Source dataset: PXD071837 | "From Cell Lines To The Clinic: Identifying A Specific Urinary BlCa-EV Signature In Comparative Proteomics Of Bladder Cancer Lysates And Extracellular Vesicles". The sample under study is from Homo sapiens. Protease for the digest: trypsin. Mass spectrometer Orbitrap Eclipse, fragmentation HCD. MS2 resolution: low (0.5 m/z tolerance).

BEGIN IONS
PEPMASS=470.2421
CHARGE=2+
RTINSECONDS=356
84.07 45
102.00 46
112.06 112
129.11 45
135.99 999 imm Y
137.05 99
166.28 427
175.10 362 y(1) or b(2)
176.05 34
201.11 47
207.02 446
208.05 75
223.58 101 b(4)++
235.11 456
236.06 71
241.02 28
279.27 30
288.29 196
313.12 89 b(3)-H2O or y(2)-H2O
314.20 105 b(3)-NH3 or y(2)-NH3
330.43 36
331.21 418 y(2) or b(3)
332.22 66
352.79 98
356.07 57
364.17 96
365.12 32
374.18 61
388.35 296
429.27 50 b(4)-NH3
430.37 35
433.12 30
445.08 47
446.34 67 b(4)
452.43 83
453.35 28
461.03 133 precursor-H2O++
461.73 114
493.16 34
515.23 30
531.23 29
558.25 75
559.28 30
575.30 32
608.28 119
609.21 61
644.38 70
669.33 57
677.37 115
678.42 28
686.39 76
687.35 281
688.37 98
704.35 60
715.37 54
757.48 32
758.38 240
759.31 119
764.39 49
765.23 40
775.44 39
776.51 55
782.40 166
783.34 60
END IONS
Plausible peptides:
* SSRDYRR, 40%
* SSRYDRR, 10%
The order of two neighbouring residues is in doubt.
Measured neutral mass: 938.470 Da